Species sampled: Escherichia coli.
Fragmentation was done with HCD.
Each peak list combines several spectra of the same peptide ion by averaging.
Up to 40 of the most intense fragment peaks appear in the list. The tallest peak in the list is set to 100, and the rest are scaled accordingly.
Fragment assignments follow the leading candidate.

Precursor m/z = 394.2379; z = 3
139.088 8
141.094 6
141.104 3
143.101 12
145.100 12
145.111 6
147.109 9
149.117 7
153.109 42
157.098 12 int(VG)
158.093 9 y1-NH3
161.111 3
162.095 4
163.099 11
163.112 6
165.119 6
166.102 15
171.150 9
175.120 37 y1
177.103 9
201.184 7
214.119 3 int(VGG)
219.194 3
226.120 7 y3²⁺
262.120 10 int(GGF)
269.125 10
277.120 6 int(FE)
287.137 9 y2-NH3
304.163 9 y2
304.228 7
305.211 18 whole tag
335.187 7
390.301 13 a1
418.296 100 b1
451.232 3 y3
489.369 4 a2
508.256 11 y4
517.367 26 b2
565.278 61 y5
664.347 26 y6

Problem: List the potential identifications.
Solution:
#1 [iTRAQ8plex]-LVVGGFER	confident, 99%

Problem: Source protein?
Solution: Lysine--tRNA ligase (lysS, P0A8N3), residues 247 to 254; it is shared, with other genes numbering 1.

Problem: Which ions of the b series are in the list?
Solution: b1 and b2.

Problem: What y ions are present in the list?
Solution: y1, y2, y3, y4, y5 and y6.

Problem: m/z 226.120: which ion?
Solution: The m/z 226.120 peak is y3²⁺, meaning the last 3 residues (FER), charge 2+.